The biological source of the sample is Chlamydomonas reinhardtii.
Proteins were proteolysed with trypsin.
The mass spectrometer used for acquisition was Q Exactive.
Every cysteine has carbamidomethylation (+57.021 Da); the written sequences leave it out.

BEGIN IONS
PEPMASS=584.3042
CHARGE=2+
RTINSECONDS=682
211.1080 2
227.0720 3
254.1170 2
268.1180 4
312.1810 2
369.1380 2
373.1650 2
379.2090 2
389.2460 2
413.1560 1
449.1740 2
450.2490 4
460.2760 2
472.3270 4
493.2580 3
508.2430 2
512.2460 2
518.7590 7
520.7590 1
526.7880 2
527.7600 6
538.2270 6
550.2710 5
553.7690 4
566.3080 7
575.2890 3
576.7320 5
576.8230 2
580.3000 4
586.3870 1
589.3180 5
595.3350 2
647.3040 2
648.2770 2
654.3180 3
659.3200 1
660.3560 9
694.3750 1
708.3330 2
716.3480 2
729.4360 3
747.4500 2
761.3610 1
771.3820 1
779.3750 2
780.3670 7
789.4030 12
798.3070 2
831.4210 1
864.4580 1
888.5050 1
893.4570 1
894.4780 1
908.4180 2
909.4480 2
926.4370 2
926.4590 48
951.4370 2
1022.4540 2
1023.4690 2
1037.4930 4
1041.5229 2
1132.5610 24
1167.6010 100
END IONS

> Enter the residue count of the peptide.
Its length is 10 residues.

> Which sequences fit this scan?
LQHEAEALEK (prob. 99%)

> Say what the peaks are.
379.2090: b3; 389.2460: y3; 460.2760: y4; 508.2430: b4; 518.7590: y9-H2O 2+; 527.7600: y9 2+; 575.2890: parent-H2O 2+; 589.3180: y5; 660.3560: y6; 708.3330: b6; 761.3610: b7-H2O; 771.3820: y7-H2O; 779.3750: b7; 789.4030: y7; 926.4590: y8; 1037.4930: y9-NH3; 1167.6010: parent